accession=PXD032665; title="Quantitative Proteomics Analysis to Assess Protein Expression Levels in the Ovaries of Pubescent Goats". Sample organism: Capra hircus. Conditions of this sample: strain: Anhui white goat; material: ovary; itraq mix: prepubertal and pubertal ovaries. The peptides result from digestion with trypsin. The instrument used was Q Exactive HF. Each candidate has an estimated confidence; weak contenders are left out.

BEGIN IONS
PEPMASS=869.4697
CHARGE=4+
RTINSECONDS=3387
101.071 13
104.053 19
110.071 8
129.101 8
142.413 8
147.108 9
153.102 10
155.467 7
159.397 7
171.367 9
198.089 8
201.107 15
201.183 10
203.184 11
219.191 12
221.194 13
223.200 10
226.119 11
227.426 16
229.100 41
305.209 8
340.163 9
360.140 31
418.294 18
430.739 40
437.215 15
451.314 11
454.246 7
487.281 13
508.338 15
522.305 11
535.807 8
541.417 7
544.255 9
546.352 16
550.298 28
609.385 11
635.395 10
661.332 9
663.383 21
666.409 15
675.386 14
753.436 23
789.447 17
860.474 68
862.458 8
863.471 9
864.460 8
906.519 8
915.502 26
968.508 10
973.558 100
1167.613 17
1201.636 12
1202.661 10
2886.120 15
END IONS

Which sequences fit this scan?
* (+304.21)-IQENALPMMLAEPPQNLIAQSQSGTGK(+304.21)	0.99

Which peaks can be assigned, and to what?
101.071 (Imm-Q), 104.053 (Imm-M), 201.107 (internal-PM-CO), 226.119 (internal-PQ), 229.100 (internal-PM), 305.209 (intact tag), 360.140 (internal-PMM), 418.294 (b1), 437.215 (internal-PPQN), 451.314 (y1), 508.338 (y2), 544.255 (internal-PMMLA), 546.352 (b2), 550.298 (internal-PPQNL), 609.385 (y3), 663.383 (internal-PPQNLI), 666.409 (y4), 753.436 (y5), 860.474 (b5), 864.460 (y6-NH3), 915.502 (y15++), 973.558 (b6), 1167.613 (y9)